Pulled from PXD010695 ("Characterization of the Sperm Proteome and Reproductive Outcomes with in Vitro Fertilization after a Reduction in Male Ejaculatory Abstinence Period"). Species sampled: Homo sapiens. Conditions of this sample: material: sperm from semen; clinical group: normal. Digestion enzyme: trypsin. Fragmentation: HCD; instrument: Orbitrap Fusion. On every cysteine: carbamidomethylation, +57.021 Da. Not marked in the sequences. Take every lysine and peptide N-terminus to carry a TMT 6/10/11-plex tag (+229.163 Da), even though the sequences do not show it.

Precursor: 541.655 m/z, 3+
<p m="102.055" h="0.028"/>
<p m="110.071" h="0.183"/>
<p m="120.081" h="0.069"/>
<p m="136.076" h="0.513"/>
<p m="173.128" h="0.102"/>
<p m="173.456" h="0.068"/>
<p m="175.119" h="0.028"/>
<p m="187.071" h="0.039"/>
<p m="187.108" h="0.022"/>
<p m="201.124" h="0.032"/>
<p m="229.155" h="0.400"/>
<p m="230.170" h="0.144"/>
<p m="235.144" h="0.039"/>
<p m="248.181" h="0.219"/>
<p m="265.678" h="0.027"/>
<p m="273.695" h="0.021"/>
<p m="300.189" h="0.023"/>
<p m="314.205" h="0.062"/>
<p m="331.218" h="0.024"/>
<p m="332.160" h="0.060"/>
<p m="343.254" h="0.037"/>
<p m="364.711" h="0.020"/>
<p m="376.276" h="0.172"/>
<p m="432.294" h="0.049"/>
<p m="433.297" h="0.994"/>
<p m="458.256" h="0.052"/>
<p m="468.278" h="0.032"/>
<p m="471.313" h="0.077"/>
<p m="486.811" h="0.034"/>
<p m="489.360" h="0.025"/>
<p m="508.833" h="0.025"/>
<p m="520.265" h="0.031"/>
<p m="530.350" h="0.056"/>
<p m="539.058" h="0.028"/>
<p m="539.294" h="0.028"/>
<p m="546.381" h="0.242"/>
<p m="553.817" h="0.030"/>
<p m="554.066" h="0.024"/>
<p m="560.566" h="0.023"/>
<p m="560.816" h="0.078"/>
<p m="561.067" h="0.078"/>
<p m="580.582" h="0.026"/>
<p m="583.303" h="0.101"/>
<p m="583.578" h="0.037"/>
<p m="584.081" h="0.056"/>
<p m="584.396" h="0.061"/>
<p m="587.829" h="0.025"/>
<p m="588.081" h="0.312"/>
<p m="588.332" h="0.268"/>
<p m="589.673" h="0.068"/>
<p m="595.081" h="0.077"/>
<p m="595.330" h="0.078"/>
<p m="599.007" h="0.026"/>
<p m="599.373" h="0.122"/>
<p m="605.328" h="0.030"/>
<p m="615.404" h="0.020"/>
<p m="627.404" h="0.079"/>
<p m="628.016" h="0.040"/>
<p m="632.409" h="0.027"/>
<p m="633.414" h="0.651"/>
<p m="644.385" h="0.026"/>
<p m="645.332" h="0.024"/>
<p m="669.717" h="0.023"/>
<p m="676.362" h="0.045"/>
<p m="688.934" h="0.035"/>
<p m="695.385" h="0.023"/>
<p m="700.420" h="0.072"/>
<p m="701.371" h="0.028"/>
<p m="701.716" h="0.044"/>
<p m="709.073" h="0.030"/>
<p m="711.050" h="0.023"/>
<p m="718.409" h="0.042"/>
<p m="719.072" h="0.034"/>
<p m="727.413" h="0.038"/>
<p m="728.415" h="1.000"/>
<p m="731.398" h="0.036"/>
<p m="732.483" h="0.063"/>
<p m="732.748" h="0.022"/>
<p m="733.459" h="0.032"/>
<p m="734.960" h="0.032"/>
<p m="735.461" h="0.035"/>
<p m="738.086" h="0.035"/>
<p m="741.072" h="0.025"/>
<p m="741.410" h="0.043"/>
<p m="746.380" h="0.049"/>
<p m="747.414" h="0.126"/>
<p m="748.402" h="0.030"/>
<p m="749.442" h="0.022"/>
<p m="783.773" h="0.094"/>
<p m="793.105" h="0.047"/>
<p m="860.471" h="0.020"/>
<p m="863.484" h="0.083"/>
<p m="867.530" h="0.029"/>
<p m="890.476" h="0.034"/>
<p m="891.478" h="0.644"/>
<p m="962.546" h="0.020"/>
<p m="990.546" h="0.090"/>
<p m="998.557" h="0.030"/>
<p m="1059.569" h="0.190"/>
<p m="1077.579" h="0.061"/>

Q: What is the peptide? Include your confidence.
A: {"LQAGEYVSLGK": "99%"}

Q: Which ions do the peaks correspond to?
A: 102.055 -> imm. E, 136.076 -> imm. Y, 173.128 -> internal-SL-CO, 187.071 -> internal-GE, 187.108 -> internal-VS, 201.124 -> internal-SL, 230.170 -> tag ion, 273.695 -> y3^2, 300.189 -> internal-VSL, 343.254 -> b1, 376.276 -> y1, 433.297 -> y2, 471.313 -> b2, 546.381 -> y3, 599.373 -> b4, 615.404 -> y4-H2O, 633.414 -> y4, 700.420 -> a5, 728.415 -> b5, 732.483 -> y5, 863.484 -> a6, 891.478 -> b6, 962.546 -> a7, 990.546 -> b7, 1059.569 -> b8-H2O, 1077.579 -> b8

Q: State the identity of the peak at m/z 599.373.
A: The signal at m/z 599.373 corresponds to b4, namely the first 4 residues (LQAG), charge 1+.

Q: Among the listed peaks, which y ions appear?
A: y1, y2, y3, y4 and y5.

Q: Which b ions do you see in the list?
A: b1, b2, b4, b5, b6, b7 and b8.